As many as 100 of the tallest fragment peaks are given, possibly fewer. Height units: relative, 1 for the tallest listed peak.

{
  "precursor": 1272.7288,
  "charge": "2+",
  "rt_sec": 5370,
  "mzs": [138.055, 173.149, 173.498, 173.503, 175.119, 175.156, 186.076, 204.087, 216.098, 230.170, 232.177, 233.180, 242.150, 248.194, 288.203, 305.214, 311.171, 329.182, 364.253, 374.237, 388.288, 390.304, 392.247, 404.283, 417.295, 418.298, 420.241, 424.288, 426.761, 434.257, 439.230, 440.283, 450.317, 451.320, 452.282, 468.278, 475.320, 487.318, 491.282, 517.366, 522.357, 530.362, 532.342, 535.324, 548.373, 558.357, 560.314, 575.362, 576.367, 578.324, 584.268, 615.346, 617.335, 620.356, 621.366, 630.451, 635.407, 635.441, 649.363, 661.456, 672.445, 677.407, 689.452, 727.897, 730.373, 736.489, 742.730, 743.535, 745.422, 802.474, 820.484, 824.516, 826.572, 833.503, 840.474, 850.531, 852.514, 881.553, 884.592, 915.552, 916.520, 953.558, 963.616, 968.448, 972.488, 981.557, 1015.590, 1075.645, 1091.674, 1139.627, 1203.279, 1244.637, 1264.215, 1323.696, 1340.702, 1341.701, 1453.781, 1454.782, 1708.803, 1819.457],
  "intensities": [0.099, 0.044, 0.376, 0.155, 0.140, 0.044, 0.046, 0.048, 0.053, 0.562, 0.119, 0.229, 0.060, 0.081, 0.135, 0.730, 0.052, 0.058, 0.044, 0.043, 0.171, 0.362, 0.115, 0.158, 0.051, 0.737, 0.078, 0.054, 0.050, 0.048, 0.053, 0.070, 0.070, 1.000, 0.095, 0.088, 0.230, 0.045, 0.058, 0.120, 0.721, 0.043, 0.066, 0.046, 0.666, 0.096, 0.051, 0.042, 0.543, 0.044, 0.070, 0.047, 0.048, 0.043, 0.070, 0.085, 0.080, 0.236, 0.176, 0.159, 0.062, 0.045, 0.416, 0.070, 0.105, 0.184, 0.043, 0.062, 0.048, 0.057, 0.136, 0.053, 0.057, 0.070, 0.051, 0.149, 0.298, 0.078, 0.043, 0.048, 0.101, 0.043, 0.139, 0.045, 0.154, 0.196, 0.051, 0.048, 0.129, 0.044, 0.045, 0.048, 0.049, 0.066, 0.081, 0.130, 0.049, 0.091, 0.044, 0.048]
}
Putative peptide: [TMTpro]-IGTIYEGTSNIQLNTIAK[TMTpro]
P(correct): 99%
Modifications: a TMTpro tag on the N-terminus and a TMTpro tag on K18; Elemental formula: C101[13C]14H192N24[15N]4O35; Error: -1.0 ppm; Matched intensity: 56%; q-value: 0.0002; Precursor neutral mass: 2543.443 Da; Stretches of unproven order: G7-T8, S9-N10
Peak assignments:
451.320  y_1
418.298  b_1
305.214  tag ion
522.357  y_2
548.373  a_3
576.367  b_3
689.452  b_4
390.304  a_1
852.514  b_5
635.441  y_3
475.320  b_2
981.557  b_6
736.489  y_4
661.456  a_4
850.531  y_5
963.616  y_6
1341.701  b_10 isotope
1091.674  y_7
558.357  b_3-H2O
1340.702  b_10
833.503  y_5-NH3
242.150  IQ internal
329.182  LNT internal
216.098  NT internal
824.516  a_5
311.171  LNT-H2O internal
1453.781  b_11
1264.215  precursor-NH3++
1139.627  b_8
953.558  a_6

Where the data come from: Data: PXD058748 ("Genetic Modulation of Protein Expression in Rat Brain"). The sample was obtained from Rattus norvegicus. The sample: material: whole brain. Enzyme used for proteolysis: trypsin. Fragmentation: HCD; instrument: Orbitrap Fusion.